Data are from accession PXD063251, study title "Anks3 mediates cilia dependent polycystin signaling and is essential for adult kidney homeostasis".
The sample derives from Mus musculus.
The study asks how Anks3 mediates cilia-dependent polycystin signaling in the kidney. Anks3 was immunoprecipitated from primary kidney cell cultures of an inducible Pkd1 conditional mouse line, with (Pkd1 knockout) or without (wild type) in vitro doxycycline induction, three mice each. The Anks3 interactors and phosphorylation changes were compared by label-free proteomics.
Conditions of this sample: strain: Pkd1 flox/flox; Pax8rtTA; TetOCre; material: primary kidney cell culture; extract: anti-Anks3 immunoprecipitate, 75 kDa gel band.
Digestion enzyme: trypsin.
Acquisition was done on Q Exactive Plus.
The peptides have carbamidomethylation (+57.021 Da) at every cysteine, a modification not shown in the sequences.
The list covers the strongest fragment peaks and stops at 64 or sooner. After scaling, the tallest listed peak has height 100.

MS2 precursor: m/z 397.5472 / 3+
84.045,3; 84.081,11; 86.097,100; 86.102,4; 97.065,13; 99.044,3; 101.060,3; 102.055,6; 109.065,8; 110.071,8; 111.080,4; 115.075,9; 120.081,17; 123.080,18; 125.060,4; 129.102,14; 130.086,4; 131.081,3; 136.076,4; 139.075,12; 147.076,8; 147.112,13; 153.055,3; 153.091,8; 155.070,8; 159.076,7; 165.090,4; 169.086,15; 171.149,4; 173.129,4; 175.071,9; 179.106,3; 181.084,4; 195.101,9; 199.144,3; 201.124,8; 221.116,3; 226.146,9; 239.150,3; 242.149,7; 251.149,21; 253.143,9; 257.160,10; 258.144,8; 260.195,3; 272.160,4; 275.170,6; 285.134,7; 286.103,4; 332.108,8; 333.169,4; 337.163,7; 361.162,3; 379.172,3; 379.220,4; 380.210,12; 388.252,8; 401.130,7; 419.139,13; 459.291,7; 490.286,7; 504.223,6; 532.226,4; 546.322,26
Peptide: SSEDLLSALQK (99%)
Calculated monoisotopic mass: 1189.6190 Da | Precursor error: +0.6 ppm | Share of listed intensity explained: 48% | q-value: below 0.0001 | Protein's organism: Mus musculus | Neutral mass: 1189.620 Da | Order not fixed by the main ion series: E3-D4
Annotated peaks: 147.112 [y1] | 275.170 [y2] | 388.252 [y3] | 459.291 [y4] | 546.322 [y5] | 175.071 [b2] | 419.139 [b4] | 532.226 [b5] | 129.102 [y1-18] | 130.086 [y1-17] | 257.160 [y2-18] | 258.144 [y2-17] | 286.103 [b3-18] | 401.130 [b4-18] | 147.076 [a2] | 272.160 [LSA internal] | 332.108 [SED internal] | 84.045 [imm E-18] | 84.081 [imm K-17] | 86.097 [imm L/I] | 102.055 [imm E]